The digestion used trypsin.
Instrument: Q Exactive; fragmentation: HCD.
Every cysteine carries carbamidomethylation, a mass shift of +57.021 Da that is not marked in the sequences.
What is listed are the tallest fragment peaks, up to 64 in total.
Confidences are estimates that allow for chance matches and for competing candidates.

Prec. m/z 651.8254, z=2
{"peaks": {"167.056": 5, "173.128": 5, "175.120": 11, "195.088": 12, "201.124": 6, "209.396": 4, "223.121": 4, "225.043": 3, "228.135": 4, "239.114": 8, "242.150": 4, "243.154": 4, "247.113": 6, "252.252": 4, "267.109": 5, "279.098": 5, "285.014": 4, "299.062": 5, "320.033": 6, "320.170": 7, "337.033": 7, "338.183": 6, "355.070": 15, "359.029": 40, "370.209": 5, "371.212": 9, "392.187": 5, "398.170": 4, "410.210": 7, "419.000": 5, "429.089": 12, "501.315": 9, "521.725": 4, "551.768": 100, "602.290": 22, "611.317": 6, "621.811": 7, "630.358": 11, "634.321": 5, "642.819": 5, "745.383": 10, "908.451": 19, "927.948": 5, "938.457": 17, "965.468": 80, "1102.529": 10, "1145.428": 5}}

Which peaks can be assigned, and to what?
175.120 -> y1; 501.315 -> y5; 630.358 -> y6; 745.383 -> y7; 908.451 -> y8; 965.468 -> y9; 1102.529 -> y10; 551.768 -> y10²⁺; 602.290 -> y11²⁺; 201.124 -> b2; 338.183 -> b3; 320.170 -> b3-H2O; 173.128 -> a2; 642.819 -> p-H2O²⁺; 195.088 -> internal HG; 239.114 -> internal TH; 279.098 -> internal YD

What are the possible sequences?
* VTHGYDEGVGLR: 99%